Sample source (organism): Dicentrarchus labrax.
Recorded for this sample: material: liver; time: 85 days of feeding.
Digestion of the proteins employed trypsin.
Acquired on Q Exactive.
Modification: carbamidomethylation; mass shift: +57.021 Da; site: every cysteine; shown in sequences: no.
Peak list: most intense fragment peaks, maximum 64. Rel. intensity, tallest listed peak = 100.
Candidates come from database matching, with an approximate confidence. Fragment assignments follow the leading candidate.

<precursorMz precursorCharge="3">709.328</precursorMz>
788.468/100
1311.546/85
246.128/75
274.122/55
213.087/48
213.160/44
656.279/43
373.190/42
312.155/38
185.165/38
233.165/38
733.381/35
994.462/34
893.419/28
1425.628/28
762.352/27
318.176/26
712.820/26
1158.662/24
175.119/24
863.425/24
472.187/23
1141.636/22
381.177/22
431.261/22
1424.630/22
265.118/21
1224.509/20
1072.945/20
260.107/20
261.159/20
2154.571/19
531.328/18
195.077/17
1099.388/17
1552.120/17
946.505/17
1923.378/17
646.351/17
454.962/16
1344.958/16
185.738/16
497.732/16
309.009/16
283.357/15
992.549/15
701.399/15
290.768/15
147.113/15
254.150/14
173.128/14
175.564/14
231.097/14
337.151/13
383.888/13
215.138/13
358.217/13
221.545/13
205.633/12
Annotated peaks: y1 +R (175.119), y4 +EKV (531.328), y5 +D (646.351), y6 +S (733.381), y7 +C (893.419), y8 +T (994.462), y8++ (497.732), y10 +DD (1224.509), y11 +S (1311.546), y11++ (656.279), y12 +L (1424.630), y12++ (712.820), y13++ +V (762.352), b2 +ET (231.097), b2-H2O (213.087), b3-H2O (312.155), b4-H2O (472.187), internal-VCI (373.190), y12 isotope (1425.628)
Peptide matches:
  ETVCIVLSDDTCSDEKVR [99%]
Molecular formula: C85H144N24O35S2
Theoretical neutral mass: 2124.9667 Da
Protein match: Transitional endoplasmic reticulum ATPase (vcp, A0A8C4HW56)
Protein's organism: Dicentrarchus labrax
Observed mass: 2124.962 Da
Order not shown by the fragments: E1-T2, V3-I5, E15-V17